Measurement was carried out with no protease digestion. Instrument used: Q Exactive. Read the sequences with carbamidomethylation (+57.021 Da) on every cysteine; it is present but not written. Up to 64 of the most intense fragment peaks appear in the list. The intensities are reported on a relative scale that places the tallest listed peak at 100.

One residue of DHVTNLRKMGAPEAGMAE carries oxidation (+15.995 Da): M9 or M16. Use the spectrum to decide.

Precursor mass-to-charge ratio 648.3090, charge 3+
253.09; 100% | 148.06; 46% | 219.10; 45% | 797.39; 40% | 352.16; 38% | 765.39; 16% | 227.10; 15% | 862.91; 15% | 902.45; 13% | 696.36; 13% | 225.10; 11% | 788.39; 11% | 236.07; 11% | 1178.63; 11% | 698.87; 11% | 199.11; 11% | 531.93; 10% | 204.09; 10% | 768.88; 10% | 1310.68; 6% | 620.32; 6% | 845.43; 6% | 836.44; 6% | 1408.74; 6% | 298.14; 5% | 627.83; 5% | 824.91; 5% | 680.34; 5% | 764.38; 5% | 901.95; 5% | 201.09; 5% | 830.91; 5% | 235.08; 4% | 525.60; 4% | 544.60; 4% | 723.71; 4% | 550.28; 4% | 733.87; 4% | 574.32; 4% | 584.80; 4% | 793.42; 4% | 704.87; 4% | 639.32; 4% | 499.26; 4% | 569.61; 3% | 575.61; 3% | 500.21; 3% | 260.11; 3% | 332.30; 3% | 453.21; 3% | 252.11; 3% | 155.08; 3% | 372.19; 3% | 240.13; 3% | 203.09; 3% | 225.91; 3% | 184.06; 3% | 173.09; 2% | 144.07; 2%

Ion evidence (b11²⁺ at 620.32, b14²⁺ at 768.88 and b15²⁺ at 797.39) fits M9, not M16. The modified residue is M9: DHVTNLRKM[+15.9949]GAPEAGMAE.

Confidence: 0.99
Matched peaks:
253.09 → b2
148.06 → y1
219.10 → y2
797.39 → b15²⁺
352.16 → b3
227.10 → int(PE)
862.91 → b16²⁺
225.10 → a2
788.39 → b15-H2O²⁺
199.11 → int(PE-CO)
768.88 → b14²⁺
620.32 → b11²⁺
836.44 → b7
298.14 → int(APE)
680.34 → b6
201.09 → y2-H2O
235.08 → b2-H2O
584.80 → b10²⁺
260.11 → int(AGM)
453.21 → b4
203.09 → int(MA)